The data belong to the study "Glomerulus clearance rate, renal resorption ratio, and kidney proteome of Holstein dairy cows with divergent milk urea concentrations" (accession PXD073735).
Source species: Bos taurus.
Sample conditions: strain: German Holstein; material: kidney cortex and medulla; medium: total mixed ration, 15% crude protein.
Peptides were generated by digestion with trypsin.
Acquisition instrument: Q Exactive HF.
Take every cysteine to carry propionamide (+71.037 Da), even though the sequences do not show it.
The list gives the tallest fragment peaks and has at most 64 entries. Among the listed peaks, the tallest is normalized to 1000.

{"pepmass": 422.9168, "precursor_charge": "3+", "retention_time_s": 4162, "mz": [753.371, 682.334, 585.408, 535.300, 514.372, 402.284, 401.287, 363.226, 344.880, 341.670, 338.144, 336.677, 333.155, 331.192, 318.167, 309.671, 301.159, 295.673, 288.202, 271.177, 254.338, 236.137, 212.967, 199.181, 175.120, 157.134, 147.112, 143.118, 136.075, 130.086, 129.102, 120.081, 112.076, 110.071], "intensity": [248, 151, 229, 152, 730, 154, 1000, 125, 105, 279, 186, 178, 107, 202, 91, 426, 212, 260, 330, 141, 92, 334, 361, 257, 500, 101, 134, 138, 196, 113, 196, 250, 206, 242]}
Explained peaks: 175.120 -> y1; 288.202 -> y2; 401.287 -> y3; 514.372 -> y4; 585.408 -> y5; 535.300 -> b5; 682.334 -> b6; 341.670 -> b6(2+); 753.371 -> b7; 271.177 -> y2-NH3; 333.155 -> b6-NH3(2+); 143.118 -> a2; 110.071 -> imm(H)
Match: GLHLNM(ox)ALILR
Conf.: 0.99
Modified residues: oxidation on M6; Formula: C56H99N17O14S; Share of listed intensity explained: 50%; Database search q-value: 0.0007; Protein: Epoxide hydrolase 1 (EPHX1, A0A3Q1M9R4); Organism: Bos taurus